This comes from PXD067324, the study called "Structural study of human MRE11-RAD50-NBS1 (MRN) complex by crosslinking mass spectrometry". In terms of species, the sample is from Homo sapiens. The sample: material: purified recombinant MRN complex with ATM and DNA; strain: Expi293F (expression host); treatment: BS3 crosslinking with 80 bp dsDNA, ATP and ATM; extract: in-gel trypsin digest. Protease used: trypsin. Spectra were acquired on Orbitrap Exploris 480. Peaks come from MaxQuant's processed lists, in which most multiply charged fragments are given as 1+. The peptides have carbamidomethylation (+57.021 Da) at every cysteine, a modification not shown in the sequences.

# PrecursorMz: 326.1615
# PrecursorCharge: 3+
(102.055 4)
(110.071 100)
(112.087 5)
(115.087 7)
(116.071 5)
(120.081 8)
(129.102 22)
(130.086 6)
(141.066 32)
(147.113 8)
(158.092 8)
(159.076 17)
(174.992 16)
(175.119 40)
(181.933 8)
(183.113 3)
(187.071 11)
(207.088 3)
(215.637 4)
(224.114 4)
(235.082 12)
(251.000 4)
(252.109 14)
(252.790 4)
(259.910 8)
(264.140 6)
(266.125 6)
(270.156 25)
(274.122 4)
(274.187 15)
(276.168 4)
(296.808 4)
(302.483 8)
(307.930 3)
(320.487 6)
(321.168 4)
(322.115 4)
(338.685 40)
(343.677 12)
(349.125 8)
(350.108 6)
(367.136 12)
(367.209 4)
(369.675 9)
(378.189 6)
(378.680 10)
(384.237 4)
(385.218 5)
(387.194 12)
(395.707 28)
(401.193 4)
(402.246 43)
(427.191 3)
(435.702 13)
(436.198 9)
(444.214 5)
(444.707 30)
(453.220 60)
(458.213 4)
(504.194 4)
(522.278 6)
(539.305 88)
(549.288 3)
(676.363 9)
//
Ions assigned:
- imm(H), 110.071
- imm(R-NH3), 112.087
- y1-NH3+, 158.092
- a2+, 159.076
- y1+, 175.119
- b2+, 187.071
- int. NH-CO, 224.114
- int. NH, 252.109
- y6+++, 264.140
- int. HQ, 266.125
- y4++, 270.156
- y2+, 274.187
- y7+++, 302.483
- precursor-NH3+++, 320.487
- y5++, 338.685
- int. DNH, 367.136
- y3-H2O+, 384.237
- y3-NH3+, 385.218
- y6-NH3++, 387.194
- y6++, 395.707
- y3+, 402.246
- y7-H2O++, 444.214
- y7-NH3++, 444.707
- y7++, 453.220
- int. DNHH, 504.194
- y4-NH3+, 522.278
- y4+, 539.305
- y5+, 676.363
Best match: ADNHHQVR (confident)
Precursor error: -0.8 ppm; Intensity explained: 70%; Termini: one end was not made by the enzyme; Order not fixed by the main ion series: none